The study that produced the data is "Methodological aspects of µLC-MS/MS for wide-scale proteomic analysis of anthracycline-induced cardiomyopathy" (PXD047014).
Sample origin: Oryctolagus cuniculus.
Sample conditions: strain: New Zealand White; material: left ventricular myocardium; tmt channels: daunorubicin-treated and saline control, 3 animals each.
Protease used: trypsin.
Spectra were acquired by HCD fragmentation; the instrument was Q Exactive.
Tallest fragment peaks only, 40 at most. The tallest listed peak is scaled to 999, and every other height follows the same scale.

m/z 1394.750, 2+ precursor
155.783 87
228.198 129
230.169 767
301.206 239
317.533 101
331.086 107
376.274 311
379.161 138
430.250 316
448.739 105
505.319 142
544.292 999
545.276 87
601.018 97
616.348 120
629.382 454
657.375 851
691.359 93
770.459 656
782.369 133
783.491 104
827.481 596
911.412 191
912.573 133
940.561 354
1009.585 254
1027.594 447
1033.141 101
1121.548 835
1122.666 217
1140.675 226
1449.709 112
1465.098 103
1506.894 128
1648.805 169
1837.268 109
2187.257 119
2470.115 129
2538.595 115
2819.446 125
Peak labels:
y1	376.274
y2	505.319
y4	782.369
y5	911.412
y7	1121.548
y12	1648.805
b1	301.206
b2	430.250
b3	544.292
b4	657.375
b5	770.459
b6	827.481
b7	940.561
b8	1027.594
b9	1140.675
y3-NH3	616.348
b8-H2O	1009.585
b9-H2O	1122.666
a4	629.382
a7	912.573
intact tag	230.169
Ranked matches: {"(tmt)-AENIIGLSLPDTTIPIEC(mmts)QEK(tmt)": "99%"}
PTMs: a TMT 6/10/11-plex tag on the N-terminus, methylthio (MMTS) blocking on C18 and a TMT 6/10/11-plex tag on K21
Theoretical neutral mass: 2787.4804 Da
Intensity explained: 80%
Backbone bonds with an ion: 14 of 20
Protein: Titin (A0A5F9CAU8)
Protein positions: 261-281
Species: Oryctolagus cuniculus
Measured neutral mass: 2787.485 Da